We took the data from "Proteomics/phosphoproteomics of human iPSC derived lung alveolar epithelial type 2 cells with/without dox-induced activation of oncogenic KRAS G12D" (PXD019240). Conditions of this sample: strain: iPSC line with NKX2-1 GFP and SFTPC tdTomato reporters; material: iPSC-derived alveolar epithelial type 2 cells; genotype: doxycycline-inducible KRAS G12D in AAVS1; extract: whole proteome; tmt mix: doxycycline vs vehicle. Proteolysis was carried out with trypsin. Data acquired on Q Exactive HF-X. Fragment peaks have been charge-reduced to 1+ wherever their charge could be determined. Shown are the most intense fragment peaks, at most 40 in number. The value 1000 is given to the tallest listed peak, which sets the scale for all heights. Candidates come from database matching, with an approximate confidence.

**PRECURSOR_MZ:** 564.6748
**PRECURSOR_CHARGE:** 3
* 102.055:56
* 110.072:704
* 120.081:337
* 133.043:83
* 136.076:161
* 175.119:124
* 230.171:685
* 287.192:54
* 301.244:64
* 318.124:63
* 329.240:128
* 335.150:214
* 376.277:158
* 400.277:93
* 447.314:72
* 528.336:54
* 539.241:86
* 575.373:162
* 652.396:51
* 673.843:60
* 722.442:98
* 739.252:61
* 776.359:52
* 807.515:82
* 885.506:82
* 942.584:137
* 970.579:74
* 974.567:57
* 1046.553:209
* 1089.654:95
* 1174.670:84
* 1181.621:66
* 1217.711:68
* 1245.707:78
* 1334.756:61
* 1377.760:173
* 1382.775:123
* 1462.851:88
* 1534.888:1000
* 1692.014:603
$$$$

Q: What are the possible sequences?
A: [TMT6plex]-GYK[TMT6plex]YFGAAK[TMT6plex] (prob. 99%)

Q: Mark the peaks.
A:
- 120.081: F immonium
- 136.076: Y immonium
- 230.171: tag ion
- 287.192: b1
- 376.277: y1
- 447.314: y2
- 575.373: y4
- 722.442: y5
- 807.515: b3
- 885.506: y6
- 942.584: a4
- 970.579: b4
- 1174.670: b6
- 1217.711: a7
- 1245.707: b7
- 1692.014: parent

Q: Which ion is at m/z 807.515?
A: Peak at m/z 807.515, assigned b3: the first 3 residues (GYK), charge 1+.

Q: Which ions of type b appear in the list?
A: b1, b3, b4, b6 and b7.

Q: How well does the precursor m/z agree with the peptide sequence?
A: With a calculated m/z of 564.6744, the error comes to +0.6 ppm.

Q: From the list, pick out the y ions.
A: y1, y2, y4, y5 and y6.